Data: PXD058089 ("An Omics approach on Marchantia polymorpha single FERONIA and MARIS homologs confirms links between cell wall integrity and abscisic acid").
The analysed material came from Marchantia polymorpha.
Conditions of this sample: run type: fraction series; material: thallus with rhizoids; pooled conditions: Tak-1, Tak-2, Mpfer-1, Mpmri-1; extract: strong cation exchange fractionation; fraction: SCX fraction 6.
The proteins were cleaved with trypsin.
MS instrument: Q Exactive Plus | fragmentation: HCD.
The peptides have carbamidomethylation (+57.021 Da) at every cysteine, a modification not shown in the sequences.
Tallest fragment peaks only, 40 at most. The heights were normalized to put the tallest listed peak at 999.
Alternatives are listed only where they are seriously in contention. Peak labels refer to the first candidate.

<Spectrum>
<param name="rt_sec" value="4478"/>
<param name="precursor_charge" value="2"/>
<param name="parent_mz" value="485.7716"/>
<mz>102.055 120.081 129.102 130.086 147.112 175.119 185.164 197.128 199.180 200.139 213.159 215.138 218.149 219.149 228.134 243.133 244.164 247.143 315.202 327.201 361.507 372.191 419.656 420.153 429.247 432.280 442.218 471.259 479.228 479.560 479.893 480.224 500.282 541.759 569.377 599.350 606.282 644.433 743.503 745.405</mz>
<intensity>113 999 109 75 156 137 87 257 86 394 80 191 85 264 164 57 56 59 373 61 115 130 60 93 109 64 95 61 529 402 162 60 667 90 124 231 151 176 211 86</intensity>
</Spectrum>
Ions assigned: y1 +K 147.112; y2 +A 218.149; y3 +P 315.202; y4 +N 429.247; y5 +A 500.282; y6 +V 599.350; b3 +(pyro)-QIF 372.191; b4 +V 471.259; y1-H2O 129.102; y1-NH3 130.086; y2-H2O 200.139; a2 197.128; int(FV-CO) 219.149; int(FV) 247.143; imm F 120.081
Likeliest peptide: (pyro)-QIFVANPAK
Chance of being right: 0.99
Close rivals: none in contention
Chemical formula: C46H71N11O12 | Monoisotopic mass: 969.5284 Da | Error: +0.3 ppm | Backbone bonds with an ion: 6 of 8 | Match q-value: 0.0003 | Observed mass: 969.529 Da | Order taken from the database: Q1-F3